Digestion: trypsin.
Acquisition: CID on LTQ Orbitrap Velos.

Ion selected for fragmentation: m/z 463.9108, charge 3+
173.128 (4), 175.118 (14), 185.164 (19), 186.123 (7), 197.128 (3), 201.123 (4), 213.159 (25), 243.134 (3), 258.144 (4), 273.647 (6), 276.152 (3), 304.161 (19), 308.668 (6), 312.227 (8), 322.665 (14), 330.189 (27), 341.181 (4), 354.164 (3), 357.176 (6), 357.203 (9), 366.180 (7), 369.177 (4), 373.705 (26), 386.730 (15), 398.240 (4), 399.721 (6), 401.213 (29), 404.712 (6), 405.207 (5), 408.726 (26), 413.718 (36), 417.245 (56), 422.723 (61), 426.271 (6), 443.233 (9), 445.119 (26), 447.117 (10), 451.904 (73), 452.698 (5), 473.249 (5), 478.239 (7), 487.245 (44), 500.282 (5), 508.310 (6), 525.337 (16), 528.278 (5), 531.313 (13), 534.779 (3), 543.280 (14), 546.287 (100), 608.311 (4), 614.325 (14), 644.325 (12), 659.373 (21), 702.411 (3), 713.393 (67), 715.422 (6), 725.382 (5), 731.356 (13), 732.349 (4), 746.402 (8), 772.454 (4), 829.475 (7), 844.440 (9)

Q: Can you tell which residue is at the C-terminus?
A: R (arginine).

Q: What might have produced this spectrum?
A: GKEEVTSIEIER
Match confidence: 0.99

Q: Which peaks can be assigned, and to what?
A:
175.12,y1
304.16,y2
417.25,y3
546.29,y4
273.65,y4 2+
659.37,y5
330.19,y5 2+
746.40,y6
373.71,y6 2+
186.12,b2
543.28,b5
644.33,b6
322.67,b6 2+
731.36,b7
366.18,b7 2+
844.44,b8
422.72,b8 2+
487.25,b9 2+
608.31,b11 2+
528.28,y4-H2O
357.18,b7-H2O 2+
413.72,b8-H2O 2+
478.24,b9-H2O 2+
534.78,b10-H2O 2+
173.13,VT-CO internal
201.12,VT internal
243.13,IE internal
258.14,KE internal

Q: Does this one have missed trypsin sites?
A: 1 missed: after K2.

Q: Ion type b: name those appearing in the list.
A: b2, b5, b6, b7, b8, b9 and b11.